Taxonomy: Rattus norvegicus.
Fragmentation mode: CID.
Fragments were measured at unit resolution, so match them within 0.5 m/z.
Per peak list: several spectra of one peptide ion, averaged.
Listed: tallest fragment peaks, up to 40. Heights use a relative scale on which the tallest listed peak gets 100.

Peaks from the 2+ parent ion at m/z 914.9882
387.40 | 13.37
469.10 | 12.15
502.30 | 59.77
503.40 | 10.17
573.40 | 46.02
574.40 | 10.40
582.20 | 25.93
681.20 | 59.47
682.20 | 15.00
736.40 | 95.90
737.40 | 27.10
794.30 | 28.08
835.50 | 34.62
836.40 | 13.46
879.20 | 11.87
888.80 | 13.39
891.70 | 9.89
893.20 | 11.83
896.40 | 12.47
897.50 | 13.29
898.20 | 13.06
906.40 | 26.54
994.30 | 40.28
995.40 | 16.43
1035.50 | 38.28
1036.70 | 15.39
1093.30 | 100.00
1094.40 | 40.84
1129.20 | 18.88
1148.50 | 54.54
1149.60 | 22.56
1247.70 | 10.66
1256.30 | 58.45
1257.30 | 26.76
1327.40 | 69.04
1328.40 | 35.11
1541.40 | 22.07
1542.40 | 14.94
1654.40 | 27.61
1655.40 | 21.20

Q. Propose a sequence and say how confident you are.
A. Q[Gln->pyro-Glu]LEDLVIEAVYADVLR (confident)

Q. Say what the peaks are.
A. 1093.30: b10, 736.40: y6, 1327.40: b12, 502.30: y4, 681.20: b6, 1256.30: b11, 1148.50: y10, 573.40: y5, 1094.40: b10 isotope, 994.30: b9, 1035.50: y9, 1328.40: b12 isotope, 835.50: y7, 794.30: b7, 737.40: y6 isotope, 1257.30: b11 isotope, 582.20: b5, 1149.60: y10 isotope, 995.40: b9 isotope, 1036.70: y9 isotope, 682.20: b6 isotope, 836.40: y7 isotope, 387.40: y3, 469.10: b4, 1247.70: y11, 574.40: y5 isotope, 503.40: y4 isotope

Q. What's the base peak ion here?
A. That peak, m/z 1093.30, is b10: the first 10 residues (QLEDLVIEAV), charge 1+.